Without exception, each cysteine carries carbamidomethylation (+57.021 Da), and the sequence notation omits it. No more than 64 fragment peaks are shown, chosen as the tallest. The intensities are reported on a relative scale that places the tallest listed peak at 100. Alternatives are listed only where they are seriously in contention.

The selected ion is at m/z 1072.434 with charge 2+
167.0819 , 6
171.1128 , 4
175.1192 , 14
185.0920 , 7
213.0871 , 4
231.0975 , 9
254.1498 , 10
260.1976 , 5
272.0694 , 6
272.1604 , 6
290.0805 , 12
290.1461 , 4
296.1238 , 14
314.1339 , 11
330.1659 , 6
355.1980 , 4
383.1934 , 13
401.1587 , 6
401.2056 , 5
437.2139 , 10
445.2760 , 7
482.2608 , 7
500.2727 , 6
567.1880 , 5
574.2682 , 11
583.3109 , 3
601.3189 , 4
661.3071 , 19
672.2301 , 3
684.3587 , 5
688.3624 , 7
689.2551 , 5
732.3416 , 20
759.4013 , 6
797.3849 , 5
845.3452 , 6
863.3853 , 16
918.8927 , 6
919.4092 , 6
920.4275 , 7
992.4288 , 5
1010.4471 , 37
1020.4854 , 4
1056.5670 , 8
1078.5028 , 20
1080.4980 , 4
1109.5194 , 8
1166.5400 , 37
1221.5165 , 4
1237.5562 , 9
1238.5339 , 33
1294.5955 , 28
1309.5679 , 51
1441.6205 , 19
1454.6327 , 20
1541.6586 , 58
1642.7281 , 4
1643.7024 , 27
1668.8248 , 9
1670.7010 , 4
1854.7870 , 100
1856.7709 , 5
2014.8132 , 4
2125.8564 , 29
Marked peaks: 1854.7870 [y17] | 1541.6586 [y14] | 1166.5400 [y10] | 1010.4471 [y8] | 1294.5955 [y12] | 732.3416 [y6] | 1454.6327 [y13] | 661.3071 [y5] | 863.3853 [y7] | 296.1238 [internal PSE-18] | 175.1192 [y1] | 290.0805 [b2] | 574.2682 [y4] | 314.1339 [internal PSE] | 437.2139 [y3] | 1109.5194 [y9] | 185.0920 [internal PS] | 918.8927 [y17-18^2] | 272.0694 [b2-18] | 167.0819 [internal PS-18] | 992.4288 [y8-18] | 290.1461 [y2] | 2014.8132 [y18] | 1670.7010 [y15] | 672.2301 [b6-18]
Interpretation: ECPSESCGAGVFMASHFDR
Est. probability: 99%
Backbone bonds with an ion: 16 of 18; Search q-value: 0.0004; Protein match: Ubiquitin-ribosomal protein eS31 fusion protein (NEMVEDRAFT_v1g159364, A7RJ25); Protein's organism: Nematostella vectensis; Order not shown by the fragments: P3-S4, G8-A9

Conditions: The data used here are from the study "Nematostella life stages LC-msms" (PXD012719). Species of origin: Nematostella vectensis. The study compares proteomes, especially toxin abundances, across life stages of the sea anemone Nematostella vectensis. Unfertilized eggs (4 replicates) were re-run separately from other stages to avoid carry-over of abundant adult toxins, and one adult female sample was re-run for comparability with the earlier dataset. Digestion was done with trypsin. These spectra were measured on Q Exactive. Peaks come from MaxQuant's processed lists, in which most multiply charged fragments are given as 1+.